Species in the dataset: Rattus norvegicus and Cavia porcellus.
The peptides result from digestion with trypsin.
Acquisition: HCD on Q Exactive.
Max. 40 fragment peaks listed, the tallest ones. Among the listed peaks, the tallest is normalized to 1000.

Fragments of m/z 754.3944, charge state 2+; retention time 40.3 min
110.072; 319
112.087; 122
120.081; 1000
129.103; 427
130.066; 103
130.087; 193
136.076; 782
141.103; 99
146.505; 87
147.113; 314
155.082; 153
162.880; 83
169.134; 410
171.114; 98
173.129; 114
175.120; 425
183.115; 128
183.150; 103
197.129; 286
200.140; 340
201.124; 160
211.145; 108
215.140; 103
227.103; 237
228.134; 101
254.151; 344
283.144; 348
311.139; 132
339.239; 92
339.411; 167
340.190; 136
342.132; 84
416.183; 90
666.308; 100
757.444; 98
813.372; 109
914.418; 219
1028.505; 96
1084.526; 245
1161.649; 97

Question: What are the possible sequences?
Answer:
  NLPVGITFSFPC(+57.02)R (0.99)

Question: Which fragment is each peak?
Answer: 112.087 = Imm-R-17; 120.081 = Imm-F; 175.120 = y1; 200.140 = a2; 228.134 = b2; 254.151 = int PVG; 666.308 = y5; 813.372 = y6; 914.418 = y7; 1084.526 = y9

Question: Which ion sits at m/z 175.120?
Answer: The peak at m/z 175.120 is the ion y1, which here means the last residue (R), charge 1+.

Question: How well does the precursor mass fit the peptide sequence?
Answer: The calculated m/z equals 754.3899; accordingly, the error equals +5.9 ppm.

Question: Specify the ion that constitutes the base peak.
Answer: Identity of m/z 120.081: Imm-F - the immonium ion of phenylalanine.

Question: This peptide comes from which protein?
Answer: hexokinase (HK1, H0V6T6, Cavia porcellus), residues 142 to 154.